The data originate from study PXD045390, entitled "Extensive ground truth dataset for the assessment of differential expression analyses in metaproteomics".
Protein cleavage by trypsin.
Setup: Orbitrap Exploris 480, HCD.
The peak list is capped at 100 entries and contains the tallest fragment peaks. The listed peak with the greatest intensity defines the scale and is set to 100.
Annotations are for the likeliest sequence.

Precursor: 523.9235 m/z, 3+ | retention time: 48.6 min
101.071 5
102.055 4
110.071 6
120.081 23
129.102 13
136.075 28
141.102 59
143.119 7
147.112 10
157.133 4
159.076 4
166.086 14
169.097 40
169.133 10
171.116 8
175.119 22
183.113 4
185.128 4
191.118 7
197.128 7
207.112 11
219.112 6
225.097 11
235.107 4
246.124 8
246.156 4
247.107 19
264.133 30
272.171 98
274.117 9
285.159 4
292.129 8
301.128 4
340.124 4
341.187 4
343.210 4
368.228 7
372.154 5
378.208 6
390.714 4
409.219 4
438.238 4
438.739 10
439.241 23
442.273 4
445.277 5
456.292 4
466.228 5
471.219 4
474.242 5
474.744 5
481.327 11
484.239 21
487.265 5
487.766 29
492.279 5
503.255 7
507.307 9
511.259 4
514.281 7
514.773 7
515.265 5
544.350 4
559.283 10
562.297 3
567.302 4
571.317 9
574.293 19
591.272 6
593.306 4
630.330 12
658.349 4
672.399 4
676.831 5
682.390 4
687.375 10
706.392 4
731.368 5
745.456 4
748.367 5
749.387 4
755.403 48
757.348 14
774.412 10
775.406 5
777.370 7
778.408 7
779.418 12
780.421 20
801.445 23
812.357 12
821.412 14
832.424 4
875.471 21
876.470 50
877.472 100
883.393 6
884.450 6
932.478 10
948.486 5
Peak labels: 175.119 y1 +R; 285.159 y4++ +H[Carbamidomethyl]TV; 682.390 y5 +I; 884.450 y7 +SD; 511.259 y8++ +H; 591.272 y9++ +C[Carbamidomethyl]; 219.112 b2 +FA; 779.418 y6-H2O; 191.118 a2; 110.071 imm H; 120.081 imm F
Leading candidate: FAGIC[Carbamidomethyl]HSDIH[Carbamidomethyl]TVR
How sure: 40%
Observed mass: 1568.749 Da